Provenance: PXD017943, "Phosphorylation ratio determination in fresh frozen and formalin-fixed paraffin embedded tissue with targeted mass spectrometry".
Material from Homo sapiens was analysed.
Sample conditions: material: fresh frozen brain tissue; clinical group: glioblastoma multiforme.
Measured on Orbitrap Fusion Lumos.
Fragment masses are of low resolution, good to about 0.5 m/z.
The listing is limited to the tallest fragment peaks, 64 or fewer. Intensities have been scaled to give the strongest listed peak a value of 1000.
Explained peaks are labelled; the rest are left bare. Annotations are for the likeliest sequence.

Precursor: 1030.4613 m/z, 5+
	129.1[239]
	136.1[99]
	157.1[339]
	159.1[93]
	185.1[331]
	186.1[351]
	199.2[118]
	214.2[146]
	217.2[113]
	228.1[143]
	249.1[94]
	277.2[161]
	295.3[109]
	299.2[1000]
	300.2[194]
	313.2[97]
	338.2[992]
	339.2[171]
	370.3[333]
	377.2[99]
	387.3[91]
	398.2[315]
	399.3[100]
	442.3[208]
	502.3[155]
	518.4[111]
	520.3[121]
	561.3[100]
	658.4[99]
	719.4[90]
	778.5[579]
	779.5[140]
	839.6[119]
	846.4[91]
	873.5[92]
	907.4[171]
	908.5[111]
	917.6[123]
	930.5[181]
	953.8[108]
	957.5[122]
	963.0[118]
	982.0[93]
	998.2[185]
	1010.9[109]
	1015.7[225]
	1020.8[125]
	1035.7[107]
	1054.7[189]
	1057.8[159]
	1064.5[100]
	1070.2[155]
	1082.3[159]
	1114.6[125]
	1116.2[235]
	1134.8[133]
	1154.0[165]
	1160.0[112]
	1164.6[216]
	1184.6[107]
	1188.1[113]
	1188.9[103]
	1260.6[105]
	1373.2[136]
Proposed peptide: no confident match